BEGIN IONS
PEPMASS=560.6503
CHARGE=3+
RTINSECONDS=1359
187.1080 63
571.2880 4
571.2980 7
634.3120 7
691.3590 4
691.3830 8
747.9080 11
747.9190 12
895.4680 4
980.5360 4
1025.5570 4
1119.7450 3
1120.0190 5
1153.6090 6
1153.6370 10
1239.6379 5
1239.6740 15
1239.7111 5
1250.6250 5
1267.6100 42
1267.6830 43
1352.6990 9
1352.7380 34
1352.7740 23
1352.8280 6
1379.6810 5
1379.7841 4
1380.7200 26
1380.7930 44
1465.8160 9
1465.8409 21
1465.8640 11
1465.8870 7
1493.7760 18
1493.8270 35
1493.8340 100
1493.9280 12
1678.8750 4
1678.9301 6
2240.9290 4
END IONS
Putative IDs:
1. LWRDGRGALQNIIPA - 90%
PTMs: none
Formula: C75H122N24O20
Calculated monoisotopic mass: 1678.9267 Da
Error: +1.4 ppm
Bonds covered: 6 of 14
From protein: Glyceraldehyde-3-phosphate dehydrogenase (GAPDH, P04406)
Neutral mass: 1678.929 Da
Peak identities: 187.1080: y2, 571.2980: b4, 895.4680: b8-NH3, 1025.5570: b9, 1153.6090: b10, 1239.6740: a11, 1250.6250: b11-NH3, 1267.6830: b11, 1380.7930: y13, 1465.8409: a13, 1493.8340: b13

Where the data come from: organism=Homo sapiens. Recorded for this sample: run type: fraction series; strain: IHW09090; material: HLA-homozygous B lymphoblastoid cells; medium: RPMI with 15% fetal bovine serum and sodium pyruvate; extract: HLA-DQ-bound peptides (SPVL3 antibody affinity eluate); fraction: RP-HPLC fraction 23. Enzyme: none (no digestion step). Which instrument? TripleTOF 5600.